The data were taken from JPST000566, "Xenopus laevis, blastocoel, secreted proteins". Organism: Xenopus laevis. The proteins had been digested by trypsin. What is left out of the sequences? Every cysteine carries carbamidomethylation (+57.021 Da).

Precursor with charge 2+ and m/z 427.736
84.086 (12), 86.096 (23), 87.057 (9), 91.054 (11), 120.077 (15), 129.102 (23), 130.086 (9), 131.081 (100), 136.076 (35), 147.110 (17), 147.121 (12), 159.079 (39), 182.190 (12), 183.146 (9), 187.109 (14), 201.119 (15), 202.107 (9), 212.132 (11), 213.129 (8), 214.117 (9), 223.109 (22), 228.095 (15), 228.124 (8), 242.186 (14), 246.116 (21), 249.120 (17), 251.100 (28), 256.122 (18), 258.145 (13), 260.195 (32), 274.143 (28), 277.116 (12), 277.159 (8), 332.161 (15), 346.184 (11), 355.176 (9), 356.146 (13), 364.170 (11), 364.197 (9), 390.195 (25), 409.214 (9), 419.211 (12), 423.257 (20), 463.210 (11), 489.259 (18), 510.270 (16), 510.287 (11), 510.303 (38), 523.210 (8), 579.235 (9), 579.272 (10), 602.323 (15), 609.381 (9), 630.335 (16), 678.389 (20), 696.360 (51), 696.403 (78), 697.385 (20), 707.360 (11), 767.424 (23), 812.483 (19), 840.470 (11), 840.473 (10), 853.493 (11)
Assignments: 147.110 y1 +K | 260.195 y2 +L | 423.257 y3 +Y | 510.287 y4 +S | 609.381 y5 +V | 696.403 y6 +S | 767.424 y7 +A | 159.079 b2 +SA | 246.116 b3 +S | 129.102 y1-H2O | 130.086 y1-NH3 | 242.186 y2-H2O | 678.389 y6-H2O | 228.095 b3-H2O | 131.081 a2 | 419.211 parent-NH3++ | 256.122 int. SVS-H2O | 258.145 int. ASV | 274.143 int. SVS | 86.096 immonium L/I | 136.076 immonium Y
Candidates, best first:
1) SASVSYLK, near certain, 99%
PTMs: none; Formula: C38H63N9O13; Explained intensity: 48%; Backbone bonds with an ion: 7 of 7; Neutral mass: 853.457 Da; Residues whose order the peaks leave open: none